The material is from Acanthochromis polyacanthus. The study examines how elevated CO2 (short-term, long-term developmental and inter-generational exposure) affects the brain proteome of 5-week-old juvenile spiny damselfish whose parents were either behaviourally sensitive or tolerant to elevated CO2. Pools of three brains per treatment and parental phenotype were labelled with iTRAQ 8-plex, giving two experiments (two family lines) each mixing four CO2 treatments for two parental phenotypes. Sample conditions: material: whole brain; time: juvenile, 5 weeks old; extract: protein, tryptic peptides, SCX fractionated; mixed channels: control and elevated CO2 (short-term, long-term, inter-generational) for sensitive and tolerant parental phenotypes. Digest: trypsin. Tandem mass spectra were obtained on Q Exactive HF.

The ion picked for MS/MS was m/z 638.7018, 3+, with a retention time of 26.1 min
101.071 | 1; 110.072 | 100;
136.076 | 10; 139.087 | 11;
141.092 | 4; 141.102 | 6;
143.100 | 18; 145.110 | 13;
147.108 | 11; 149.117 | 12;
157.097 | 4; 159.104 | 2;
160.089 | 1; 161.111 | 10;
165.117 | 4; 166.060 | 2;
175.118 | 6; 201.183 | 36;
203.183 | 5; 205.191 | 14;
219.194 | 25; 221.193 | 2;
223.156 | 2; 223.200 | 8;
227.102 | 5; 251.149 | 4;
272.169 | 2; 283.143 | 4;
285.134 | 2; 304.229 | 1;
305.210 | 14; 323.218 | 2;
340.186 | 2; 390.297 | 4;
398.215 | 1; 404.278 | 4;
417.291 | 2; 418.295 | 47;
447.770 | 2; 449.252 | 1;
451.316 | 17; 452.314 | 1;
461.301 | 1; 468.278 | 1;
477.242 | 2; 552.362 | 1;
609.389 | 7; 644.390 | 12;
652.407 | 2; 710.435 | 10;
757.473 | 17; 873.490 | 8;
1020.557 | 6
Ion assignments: 110.072: immonium H; 418.295: b1; 757.473: b4; 451.316: y1; 305.210: cleaved tag; 644.390: b3; 136.076: immonium Y; 710.435: y4; 873.490: y5; 609.389: y3; 1020.557: y6; 227.102: PE internal; 390.297: a1; 251.149: LH internal; 285.134: HF internal; 447.770: b5++; 223.156: LH-CO internal; 477.242: PELH internal; 340.186: PEL internal; 552.362: y2; 398.215: LHF internal
Top hit: (+304.21)-IPELHFYTGTK(+304.21) [99%]
Modified residues: an iTRAQ 8-plex tag on the N-terminus and an iTRAQ 8-plex tag on K11 | Calculated monoisotopic mass: 1913.0872 Da | Explained intensity: 56% | Backbone bonds with an ion: 9 of 10 | Measured neutral mass: 1913.084 Da | Order not fixed by the main ion series: P2-E3